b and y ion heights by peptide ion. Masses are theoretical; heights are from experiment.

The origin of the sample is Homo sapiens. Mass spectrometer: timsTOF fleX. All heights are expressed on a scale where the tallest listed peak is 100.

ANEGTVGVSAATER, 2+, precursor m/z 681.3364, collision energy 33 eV
• 790.4053=80 [y(8)]
• 815.3893=82 [b(9)]
• 889.4738=20 [y(9)]
• 990.5214=43 [y(10)]
• 1047.5430=100 [y(11)]
• 1176.5854=22 [y(12)]

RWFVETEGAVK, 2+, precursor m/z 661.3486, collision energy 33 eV
• 733.3727=67 [y(7)]
• 948.4574=78 [b(7)]
• 1005.4789=100 [b(8)]
• 1076.5160=87 [b(9)]
• 1175.5844=38 [b(10)]

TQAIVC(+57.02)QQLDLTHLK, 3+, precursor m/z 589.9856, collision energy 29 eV
• 677.8610=18 [y(11)(2+)]
• 726.4145=37 [y(6)]
• 811.4219=19 [b(14)(2+)]
• 839.4985=21 [y(7)]
• 929.4509=79 [b(8)]
• 967.5571=39 [y(8)]
• 1095.6157=100 [y(9)]